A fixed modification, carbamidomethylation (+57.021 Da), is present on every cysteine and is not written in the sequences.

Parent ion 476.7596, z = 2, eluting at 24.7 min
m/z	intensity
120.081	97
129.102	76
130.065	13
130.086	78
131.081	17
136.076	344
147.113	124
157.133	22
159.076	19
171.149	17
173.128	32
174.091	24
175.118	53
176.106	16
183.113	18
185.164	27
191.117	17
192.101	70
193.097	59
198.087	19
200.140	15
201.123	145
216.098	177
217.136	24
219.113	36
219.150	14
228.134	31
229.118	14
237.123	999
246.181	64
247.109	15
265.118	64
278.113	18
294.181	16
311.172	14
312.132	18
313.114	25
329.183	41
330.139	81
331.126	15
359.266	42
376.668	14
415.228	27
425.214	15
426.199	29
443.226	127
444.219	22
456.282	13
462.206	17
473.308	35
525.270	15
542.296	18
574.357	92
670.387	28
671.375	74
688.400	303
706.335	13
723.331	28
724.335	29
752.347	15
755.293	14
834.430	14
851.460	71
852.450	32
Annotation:
  147.11 y1+
  246.18 y2+
  359.27 y3+
  473.31 y4+
  574.36 y5+
  688.40 y6+
  851.46 y7+
  265.12 b2+
  129.10 y1-H2O+
  130.09 y1-NH3+
  456.28 y4-NH3+
  670.39 y6-H2O+
  671.38 y6-NH3+
  834.43 y7-NH3+
  247.11 b2-H2O+
  237.12 a2+
  198.09 NT-H2O internal
  200.14 NL-CO internal
  216.10 NT internal
  228.13 NL internal
  278.11 YN internal
  311.17 TNL-H2O internal
  312.13 NTN-H2O internal
  329.18 TNL internal
  330.14 NTN internal
  443.23 NTNL internal
  136.08 imm. Y
ID: TYNTNLVK [very strong]
Mods: none
Elemental formula: C42H69N11O14
Calculated mass: 951.5025 Da
Precursor error: +2.2 ppm
Backbone bonds with an ion: 7 of 7
Residues the ladder does not order: none

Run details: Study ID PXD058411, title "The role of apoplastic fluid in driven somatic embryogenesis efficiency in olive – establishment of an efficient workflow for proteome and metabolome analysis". Source species: Olea europaea subsp. europaea. Conditions of this sample: strain: cultivar Galega vulgar, embryogenic line; material: conditioned culture medium (secretome). The peptides result from digestion with trypsin. Spectrometer: Orbitrap Exploris 240.